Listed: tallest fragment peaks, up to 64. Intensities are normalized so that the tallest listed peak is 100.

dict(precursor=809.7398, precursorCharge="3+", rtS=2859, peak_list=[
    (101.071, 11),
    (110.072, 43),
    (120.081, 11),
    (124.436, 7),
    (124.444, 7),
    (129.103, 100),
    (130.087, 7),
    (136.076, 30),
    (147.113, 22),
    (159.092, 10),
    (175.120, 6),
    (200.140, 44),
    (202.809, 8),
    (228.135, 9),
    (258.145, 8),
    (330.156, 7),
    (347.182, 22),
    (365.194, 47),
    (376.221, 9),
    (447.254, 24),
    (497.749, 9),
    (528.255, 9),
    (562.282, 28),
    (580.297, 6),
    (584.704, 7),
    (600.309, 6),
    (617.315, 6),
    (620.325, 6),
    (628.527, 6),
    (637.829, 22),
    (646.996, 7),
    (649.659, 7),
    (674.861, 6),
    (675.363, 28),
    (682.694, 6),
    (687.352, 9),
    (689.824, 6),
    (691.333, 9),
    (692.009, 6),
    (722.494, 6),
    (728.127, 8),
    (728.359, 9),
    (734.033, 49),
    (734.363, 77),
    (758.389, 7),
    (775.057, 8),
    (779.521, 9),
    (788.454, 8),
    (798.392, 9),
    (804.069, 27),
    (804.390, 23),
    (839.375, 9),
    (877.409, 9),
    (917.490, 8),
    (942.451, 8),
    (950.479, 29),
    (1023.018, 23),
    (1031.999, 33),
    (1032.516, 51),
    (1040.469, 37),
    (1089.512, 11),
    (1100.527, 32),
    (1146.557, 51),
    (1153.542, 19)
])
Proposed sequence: NIHYYFMALKNDEIIDATQK (almost certain)
Formula: C110H167N27O33S; Monoisotopic mass: 2426.1940 Da; Share of listed intensity explained: 79%; Bonds covered: 15 of 19; Protein match: Histone-lysine N-methyltransferase SETD2 (SETD2, Q9BYW2); Residues: 1601-1620; Observed mass: 2426.198 Da
Annotation: 101.071 Imm-Q, 110.072 Imm-H, 120.081 Imm-F, 129.103 y1-H2O, 130.087 y1-NH3, 136.076 Imm-Y, 147.113 y1, 200.140 a2, 228.135 b2, 258.145 y2-NH3, 347.182 b3-H2O, 365.194 b3, 376.221 y3, 447.254 y4, 528.255 b4, 562.282 y5, 637.829 y11++, 675.363 y6, 689.824 b11-NH3++, 691.333 b5, 734.033 y18+++, 734.363 y18+++ M+1, 788.454 y7, 804.069 precursor-NH3+++, 917.490 y8, 950.479 y16++, 1023.018 y17-H2O++, 1031.999 y17++, 1032.516 y9, 1040.469 b8, 1100.527 y18++, 1146.557 y10, 1153.542 b9

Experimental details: Sampled organism(s): Homo sapiens. Experimental condition: strain: HEK293T; medium: DMEM with 10% fetal calf serum and 2 mM glutamine; method: Q Exactive, HCD, label-free. The protein sample was treated with trypsin for digestion. Fragmentation = HCD.